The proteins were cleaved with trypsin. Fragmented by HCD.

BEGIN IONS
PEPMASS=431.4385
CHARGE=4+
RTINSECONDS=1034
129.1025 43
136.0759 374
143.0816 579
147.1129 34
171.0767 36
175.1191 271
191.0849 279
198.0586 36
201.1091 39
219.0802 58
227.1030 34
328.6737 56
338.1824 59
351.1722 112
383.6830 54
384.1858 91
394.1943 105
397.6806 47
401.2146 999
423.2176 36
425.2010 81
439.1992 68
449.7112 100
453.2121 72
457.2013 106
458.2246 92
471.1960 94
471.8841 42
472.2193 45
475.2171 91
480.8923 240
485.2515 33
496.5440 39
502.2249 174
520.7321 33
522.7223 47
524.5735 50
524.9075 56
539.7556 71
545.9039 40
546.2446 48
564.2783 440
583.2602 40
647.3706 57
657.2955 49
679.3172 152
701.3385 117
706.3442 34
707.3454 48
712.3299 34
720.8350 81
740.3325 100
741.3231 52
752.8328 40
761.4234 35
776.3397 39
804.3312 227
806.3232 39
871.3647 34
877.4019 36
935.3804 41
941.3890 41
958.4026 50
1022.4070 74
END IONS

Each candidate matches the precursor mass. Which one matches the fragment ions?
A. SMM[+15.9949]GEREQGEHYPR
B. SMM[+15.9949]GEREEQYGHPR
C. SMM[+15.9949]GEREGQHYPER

C: SMM[+15.9949]GEREGQHYPER. Totals of matched b and y ions: 10 for A, 7 for B and 13 for C.

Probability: 99%
Annotation: 401.21 [y3] | 564.28 [y4] | 136.08 [immonium Y] | 191.08 [a2] | 175.12 [y1] | 502.22 [y12^3] | 679.32 [y11^2] | 701.34 [y5] | 351.17 [y5^2] | 384.19 [y3-17] | 720.84 [y12-64^2] | 1022.41 [b9] | 453.21 [y11^3] | 219.08 [b2] | 958.40 [b9-64] | 752.83 [y12^2] | 545.90 [y13^3] | 201.11 [y3^2] | 227.10 [int PE]